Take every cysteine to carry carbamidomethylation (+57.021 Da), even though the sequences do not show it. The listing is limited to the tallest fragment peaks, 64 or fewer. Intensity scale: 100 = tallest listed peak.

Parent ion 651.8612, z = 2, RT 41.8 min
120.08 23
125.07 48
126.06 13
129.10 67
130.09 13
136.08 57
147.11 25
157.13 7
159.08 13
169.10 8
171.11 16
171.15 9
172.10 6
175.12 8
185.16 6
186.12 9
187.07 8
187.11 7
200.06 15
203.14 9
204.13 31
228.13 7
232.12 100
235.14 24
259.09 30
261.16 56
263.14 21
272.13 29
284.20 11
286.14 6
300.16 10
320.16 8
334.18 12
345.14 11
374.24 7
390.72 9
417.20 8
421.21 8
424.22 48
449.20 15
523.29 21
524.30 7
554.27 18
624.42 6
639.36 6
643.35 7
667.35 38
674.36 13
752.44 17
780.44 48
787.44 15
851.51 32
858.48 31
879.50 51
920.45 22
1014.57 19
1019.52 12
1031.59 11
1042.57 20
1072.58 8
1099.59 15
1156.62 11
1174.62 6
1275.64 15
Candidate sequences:
1. RDPANLIVYGGK, probability 99%
PTMs: none; Intensity explained: 59%; Bond coverage: 8 of 11; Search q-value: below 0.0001; Organism: Fervidobacterium pennivorans; Precursor neutral mass: 1301.708 Da; Termini: one end was not made by the enzyme
Peaks accounted for:
120.08 23 ?
125.07 48 ?
126.06 13 ?
129.10 67 y1-18
130.09 13 y1-17
136.08 57 imm(Y)
147.11 25 y1
157.13 7 ?
159.08 13 ?
169.10 8 internal PA
171.11 16 ?
171.15 9 ?
172.10 6 ?
175.12 8 ?
185.16 6 ?
186.12 9 y2-18
187.07 8 ?
187.11 7 y2-17
200.06 15 ?
203.14 9 ?
204.13 31 y2
228.13 7 internal NL
232.12 100 ?
235.14 24 internal VY-28
259.09 30 ?
261.16 56 y3
263.14 21 internal VY
272.13 29 b2
284.20 11 ?
286.14 6 ?
300.16 10 ?
320.16 8 internal VYG
334.18 12 b6^2
345.14 11 ?
374.24 7 ?
390.72 9 b7^2
417.20 8 ?
421.21 8 ?
424.22 48 y4
449.20 15 ?
523.29 21 y5
524.30 7 ?
554.27 18 b5
624.42 6 ?
639.36 6 a6
643.35 7 precursor-17^2
667.35 38 b6
674.36 13 ?
752.44 17 a7
780.44 48 b7
787.44 15 ?
851.51 32 a8
858.48 31 ?
879.50 51 b8
920.45 22 ?
1014.57 19 a9
1019.52 12 ?
1031.59 11 y10
1042.57 20 b9
1072.58 8 ?
1099.59 15 b10
1156.62 11 b11
1174.62 6 ?
1275.64 15 ?

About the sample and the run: organism=Fervidobacterium pennivorans DSM 9078. Sample details: strain: DSM 9078; genome: CP003260. Cleaved with trypsin. Instrument for these spectra: Orbitrap Exploris 480.